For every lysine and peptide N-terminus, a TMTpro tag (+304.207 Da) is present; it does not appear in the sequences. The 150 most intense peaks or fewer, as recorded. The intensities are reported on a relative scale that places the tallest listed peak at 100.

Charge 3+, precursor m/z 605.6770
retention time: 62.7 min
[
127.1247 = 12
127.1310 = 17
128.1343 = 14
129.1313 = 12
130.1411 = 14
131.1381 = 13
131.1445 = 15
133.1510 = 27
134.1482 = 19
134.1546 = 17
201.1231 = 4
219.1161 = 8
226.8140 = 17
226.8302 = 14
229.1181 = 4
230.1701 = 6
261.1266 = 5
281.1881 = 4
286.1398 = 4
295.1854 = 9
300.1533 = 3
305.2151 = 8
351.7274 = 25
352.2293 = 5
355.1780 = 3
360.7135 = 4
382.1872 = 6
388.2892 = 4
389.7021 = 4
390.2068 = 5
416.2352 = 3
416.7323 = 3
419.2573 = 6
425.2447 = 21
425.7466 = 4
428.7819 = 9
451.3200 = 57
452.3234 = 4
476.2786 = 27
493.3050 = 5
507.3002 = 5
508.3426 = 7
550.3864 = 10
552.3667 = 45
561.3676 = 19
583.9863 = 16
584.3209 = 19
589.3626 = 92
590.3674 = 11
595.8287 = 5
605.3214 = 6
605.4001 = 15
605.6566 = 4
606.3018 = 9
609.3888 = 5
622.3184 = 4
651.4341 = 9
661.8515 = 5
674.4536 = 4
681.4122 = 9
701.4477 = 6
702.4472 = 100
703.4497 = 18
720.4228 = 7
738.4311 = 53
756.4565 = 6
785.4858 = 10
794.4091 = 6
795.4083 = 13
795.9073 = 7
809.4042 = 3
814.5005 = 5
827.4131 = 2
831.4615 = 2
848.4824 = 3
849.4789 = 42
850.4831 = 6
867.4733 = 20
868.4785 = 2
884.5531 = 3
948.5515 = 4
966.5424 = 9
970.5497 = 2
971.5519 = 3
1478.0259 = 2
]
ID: NGLLM(+15.99)VEGETK (prob. 0.99)
PTMs: oxidation on M5; Error: -0.7 ppm; Matched intensity: 69%; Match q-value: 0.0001; From protein: Polyribonucleotide nucleotidyltransferase (pnp, Q6MMS2); Position in protein: 181-191; Protein's organism: Bdellovibrio bacteriovorus; Observed mass: 1814.009 Da
Fragment ions: b4 702.45; b3 589.36; y1 451.32; y4 738.43; y2 552.37; b5 849.48; reporter ion 133.15; b2 476.28; y5 867.47; reporter ion 134.15; a3 561.37; b4 iso1 703.45; reporter ion 127.13; reporter ion 134.15; reporter ion 131.14; reporter ion 130.14; reporter ion 128.13; reporter ion 131.14; reporter ion 129.13; reporter ion 127.12; b3 iso1 590.37; b5-CH4SO 785.49; y6 966.54; y3 681.41; tag ion 305.22; y4-H2O 720.42; b1 419.26; b5 iso1 850.48; LM(+15.99) internal 261.13; y1 iso1 452.32; b6 948.55; a4 674.45; VEG internal 286.14; VE internal 229.12; VE-CO internal 201.12; y4-H2O++ 360.71; b6-CH4SO 884.55; y5 iso1 868.48

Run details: The sample was prepared from Bdellovibrio bacteriovorus HD100. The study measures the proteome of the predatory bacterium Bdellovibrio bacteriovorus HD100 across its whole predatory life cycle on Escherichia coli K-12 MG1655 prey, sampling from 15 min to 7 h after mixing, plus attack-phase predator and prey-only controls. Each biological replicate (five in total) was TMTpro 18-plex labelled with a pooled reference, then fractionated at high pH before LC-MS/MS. Experimental condition: strain: HD100 and K-12 MG1655; material: cell pellet; genotype: wild type; medium: Ca/HEPES buffer. Cleavage enzyme: trypsin. Instrument used: Orbitrap Fusion Lumos.